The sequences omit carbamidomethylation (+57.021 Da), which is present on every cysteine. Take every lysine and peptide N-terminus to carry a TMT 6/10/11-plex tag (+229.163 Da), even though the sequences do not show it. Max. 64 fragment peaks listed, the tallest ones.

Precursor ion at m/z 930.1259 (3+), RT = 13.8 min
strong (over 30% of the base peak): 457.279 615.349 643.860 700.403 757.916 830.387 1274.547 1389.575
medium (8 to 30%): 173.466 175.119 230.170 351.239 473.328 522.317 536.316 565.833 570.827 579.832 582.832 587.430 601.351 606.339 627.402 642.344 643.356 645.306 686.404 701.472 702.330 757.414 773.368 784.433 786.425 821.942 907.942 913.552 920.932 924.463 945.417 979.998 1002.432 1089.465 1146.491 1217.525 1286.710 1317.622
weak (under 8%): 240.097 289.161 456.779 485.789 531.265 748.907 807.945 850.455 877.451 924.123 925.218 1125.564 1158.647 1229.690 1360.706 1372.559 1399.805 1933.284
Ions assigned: 175.119 [y1] | 289.161 [y3] | 531.265 [y7] | 645.306 [y9] | 702.330 [y10] | 773.368 [y11] | 830.387 [y12] | 945.417 [y13] | 1002.432 [y14] | 1089.465 [y15] | 1146.491 [y16] | 1217.525 [y17] | 1274.547 [y18] | 1389.575 [y19] | 587.430 [b1] | 701.472 [b2] | 351.239 [b2++] | 913.552 [b4] | 457.279 [b4++] | 485.789 [b5++] | 536.316 [b6++] | 1158.647 [b7] | 579.832 [b7++] | 1229.690 [b8] | 615.349 [b8++] | 1286.710 [b9] | 643.860 [b9++] | 1399.805 [b10] | 700.403 [b10++] | 757.916 [b11++] | 786.425 [b12++] | 821.942 [b13++] | 850.455 [b14++] | 979.998 [b17++] | 1372.559 [y19-NH3] | 570.827 [b7-H2O++] | 606.339 [b8-H2O++] | 748.907 [b11-H2O++] | 924.123 [parent-H2O+++] | 230.170 [whole tag] | 924.463 [parent-H2O+++ isotope]
Candidate: KNPDGTSAGIN[+0.9840]GAGSGN[+0.9840]GAGGGGGGAGGR - 0.99
Mods: deamidation on N11 and deamidation on N17; Chemical formula: C105[13C]8H184N36[15N]2O44; Theoretical neutral mass: 2787.3538 Da; Intensity explained: 77%; Backbone bonds with an ion: 22 of 28; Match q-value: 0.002; Protein's organism: Chaetomium thermophilum

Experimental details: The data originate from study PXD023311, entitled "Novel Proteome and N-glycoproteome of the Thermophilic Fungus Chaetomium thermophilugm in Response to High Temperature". The sample under study is from Thermochaetoides thermophila. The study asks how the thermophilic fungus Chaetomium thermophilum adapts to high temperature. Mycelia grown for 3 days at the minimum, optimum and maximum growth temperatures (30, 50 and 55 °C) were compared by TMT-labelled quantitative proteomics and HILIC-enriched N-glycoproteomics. The digesting enzyme was trypsin. Setup: Q Exactive Plus, HCD.